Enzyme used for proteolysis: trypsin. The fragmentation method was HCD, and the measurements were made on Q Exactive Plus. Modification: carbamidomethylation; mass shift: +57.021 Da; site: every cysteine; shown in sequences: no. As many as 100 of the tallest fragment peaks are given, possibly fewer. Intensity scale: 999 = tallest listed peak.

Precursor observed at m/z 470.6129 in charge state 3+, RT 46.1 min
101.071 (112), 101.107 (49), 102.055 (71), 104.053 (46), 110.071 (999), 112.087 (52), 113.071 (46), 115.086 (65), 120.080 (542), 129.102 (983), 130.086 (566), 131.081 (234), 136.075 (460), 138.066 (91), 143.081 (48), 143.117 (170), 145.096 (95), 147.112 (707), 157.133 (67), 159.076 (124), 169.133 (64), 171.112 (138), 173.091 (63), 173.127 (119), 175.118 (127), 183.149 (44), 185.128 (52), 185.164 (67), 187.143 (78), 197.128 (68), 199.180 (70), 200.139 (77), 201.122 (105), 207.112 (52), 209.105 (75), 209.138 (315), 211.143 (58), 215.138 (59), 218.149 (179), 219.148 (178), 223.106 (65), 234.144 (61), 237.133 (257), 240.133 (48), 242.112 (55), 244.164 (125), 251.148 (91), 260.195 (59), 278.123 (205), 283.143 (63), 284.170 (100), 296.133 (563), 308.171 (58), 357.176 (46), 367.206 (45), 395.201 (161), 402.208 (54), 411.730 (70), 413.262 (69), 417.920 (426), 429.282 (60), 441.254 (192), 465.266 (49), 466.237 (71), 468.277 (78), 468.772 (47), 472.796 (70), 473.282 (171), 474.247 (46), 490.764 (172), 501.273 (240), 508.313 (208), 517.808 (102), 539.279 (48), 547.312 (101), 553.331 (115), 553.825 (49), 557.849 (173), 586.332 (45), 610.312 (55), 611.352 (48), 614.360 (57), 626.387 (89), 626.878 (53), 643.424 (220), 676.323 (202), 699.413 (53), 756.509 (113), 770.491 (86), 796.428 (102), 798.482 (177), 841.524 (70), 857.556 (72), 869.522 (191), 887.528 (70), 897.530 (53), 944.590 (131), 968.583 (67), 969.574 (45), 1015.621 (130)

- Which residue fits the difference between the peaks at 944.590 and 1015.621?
  Taking the difference yields 71.031, in agreement with alanine (A), residue mass 71.037.

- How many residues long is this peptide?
  14 residues in total.

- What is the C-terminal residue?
  That is lysine (K).

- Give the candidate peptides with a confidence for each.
  SAHVASTLGRIVAK
Confidence in the match: 0.99

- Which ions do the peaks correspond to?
  101.107 immonium K; 110.071 immonium H; 112.087 immonium R-NH3; 129.102 y1-H2O; 130.086 y1-NH3; 131.081 a2; 147.112 y1; 159.076 b2; 200.139 y2-H2O; 201.122 y2-NH3; 218.149 y2; 278.123 b3-H2O; 296.133 b3; 308.171 int(AHV); 367.206 a4; 395.201 b4; 417.920 y12+++; 429.282 y8++; 466.237 b5; 472.796 y9++; 490.764 b10++; 508.313 y10++; 547.312 b11++; 557.849 y11++; 643.424 y6; 756.509 y7; 857.556 y8; 944.590 y9; 1015.621 y10